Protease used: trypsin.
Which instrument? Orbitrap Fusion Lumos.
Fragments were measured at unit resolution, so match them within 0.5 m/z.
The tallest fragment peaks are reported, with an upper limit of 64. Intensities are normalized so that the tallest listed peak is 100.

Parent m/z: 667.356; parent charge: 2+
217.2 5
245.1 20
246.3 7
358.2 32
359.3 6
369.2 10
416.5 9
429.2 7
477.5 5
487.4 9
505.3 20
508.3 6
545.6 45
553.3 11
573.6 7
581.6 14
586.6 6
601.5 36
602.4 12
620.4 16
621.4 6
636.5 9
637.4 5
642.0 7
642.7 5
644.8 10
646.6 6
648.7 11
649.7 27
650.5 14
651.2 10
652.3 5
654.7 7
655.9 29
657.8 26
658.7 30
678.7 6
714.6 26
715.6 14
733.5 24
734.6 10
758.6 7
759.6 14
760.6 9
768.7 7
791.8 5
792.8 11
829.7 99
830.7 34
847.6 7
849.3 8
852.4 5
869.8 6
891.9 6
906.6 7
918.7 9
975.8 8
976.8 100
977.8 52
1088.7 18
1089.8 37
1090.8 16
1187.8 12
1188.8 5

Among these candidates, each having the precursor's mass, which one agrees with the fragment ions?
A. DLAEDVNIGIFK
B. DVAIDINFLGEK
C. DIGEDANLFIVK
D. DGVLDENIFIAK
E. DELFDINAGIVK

Option E. Matched b and y ions stand at 3 for A, 1 for B, 9 for C, 2 for D and 19 for E.

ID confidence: 0.99
Peak assignments:
246.3 y2
416.5 y4
601.5 y6
714.6 y7
829.7 y8
976.8 y9
1089.8 y10
545.6 y10^2+
245.1 b2
358.2 b3
505.3 b4
620.4 b5
733.5 b6
847.6 b7
1088.7 b10
1187.8 b11
217.2 a2
477.5 a4
487.4 b4-H2O or y5
658.7 precursor-H2O^2+
621.4 b5 iso1
715.6 y7 iso1
734.6 b6 iso1
830.7 y8 iso1
977.8 y9 iso1
1090.8 y10 iso1
1188.8 b11 iso1